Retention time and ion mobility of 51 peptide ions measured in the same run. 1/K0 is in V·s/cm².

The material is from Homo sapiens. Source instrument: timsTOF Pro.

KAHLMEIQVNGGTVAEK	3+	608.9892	38.2	0.863
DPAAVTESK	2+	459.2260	16.5	0.788
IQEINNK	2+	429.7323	11.7	0.773
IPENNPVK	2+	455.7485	22.0	0.783
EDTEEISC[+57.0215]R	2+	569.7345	20.9	0.855
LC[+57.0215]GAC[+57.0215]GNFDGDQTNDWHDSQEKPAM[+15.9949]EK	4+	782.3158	37.0	0.991
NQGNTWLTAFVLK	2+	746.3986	85.6	1.011
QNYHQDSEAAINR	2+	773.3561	19.9	1.009
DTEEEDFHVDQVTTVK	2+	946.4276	48.7	1.106
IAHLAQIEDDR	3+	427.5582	32.9	0.768
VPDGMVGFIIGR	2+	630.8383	77.2	0.933
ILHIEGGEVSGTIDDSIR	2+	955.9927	58.6	1.140
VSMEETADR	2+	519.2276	22.0	0.827
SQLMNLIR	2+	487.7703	54.1	0.837
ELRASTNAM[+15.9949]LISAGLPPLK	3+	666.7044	77.5	0.925
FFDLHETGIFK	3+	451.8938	69.4	0.784
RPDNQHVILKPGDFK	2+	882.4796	31.2	1.098
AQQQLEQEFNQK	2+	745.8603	34.7	1.007
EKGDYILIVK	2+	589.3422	44.7	0.916
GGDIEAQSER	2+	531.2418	15.2	0.835
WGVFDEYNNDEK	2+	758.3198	59.1	1.025
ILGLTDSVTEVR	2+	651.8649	62.5	0.990
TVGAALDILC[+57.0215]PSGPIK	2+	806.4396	74.8	1.053
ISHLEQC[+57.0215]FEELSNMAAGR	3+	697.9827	74.3	0.891
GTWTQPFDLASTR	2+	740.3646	66.1	1.020
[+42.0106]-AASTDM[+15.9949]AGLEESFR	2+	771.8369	57.9	1.035
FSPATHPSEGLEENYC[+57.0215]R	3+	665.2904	38.5	0.874
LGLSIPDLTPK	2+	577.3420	74.2	0.912
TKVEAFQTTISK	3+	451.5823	33.6	0.760
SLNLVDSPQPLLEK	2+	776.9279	66.6	1.040
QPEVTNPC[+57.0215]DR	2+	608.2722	24.1	0.909
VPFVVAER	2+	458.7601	43.7	0.809
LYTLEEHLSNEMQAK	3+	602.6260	51.1	0.869
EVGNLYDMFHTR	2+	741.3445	62.0	1.025
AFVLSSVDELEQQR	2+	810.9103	67.9	1.051
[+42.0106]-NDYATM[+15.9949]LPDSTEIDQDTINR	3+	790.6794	57.7	0.924
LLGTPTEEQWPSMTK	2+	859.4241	62.8	1.071
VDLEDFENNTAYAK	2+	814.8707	59.3	1.042
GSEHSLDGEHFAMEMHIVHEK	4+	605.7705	44.7	0.873
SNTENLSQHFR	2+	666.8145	25.5	0.962
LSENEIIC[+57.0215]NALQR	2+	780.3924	61.6	1.047
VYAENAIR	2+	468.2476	26.6	0.858
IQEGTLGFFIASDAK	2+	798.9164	74.0	1.059
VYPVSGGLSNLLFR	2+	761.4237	84.1	1.032
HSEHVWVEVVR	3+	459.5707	35.2	0.854
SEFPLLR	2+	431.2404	55.6	0.785
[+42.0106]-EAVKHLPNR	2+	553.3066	37.2	0.907
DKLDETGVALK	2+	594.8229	34.7	0.923
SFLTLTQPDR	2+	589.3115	49.3	0.911
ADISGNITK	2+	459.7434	24.7	0.795
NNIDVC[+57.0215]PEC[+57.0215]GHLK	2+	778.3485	33.0	1.007